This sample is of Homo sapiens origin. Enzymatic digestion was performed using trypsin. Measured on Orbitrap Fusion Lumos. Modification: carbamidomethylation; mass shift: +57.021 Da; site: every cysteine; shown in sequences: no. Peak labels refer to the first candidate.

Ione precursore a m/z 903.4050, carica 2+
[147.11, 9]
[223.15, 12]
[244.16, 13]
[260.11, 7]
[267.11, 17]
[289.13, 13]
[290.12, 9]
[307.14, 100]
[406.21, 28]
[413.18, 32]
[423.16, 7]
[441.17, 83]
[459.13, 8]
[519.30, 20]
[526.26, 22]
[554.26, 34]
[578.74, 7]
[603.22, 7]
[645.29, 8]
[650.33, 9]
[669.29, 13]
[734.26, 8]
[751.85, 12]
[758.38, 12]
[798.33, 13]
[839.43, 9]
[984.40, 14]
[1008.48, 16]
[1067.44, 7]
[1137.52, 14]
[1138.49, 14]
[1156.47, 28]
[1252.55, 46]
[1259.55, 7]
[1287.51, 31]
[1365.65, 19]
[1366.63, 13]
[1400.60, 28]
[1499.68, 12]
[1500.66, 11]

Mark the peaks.
ion	m/z
y1	147.11
y2	307.14
y3	406.21
y4	519.30
y5	650.33
y9	1008.48
y10	1137.52
y11	1252.55
y12	1365.65
y13²⁺	751.85
b4	441.17
b5	554.26
b6	669.29
b7	798.33
b9	984.40
b11	1156.47
b11²⁺	578.74
b12	1287.51
b13	1400.60
b14	1499.68
y2-H2O	289.13
y2-NH3	290.12
b4-H2O	423.16
b10-H2O	1067.44
a4	413.18
a5	526.26
int VC	260.11
int EH	267.11

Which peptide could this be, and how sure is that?
SSEHIN(+0.98)EGETAMLVCK
Match confidence: 0.99

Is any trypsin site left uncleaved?
No site was missed.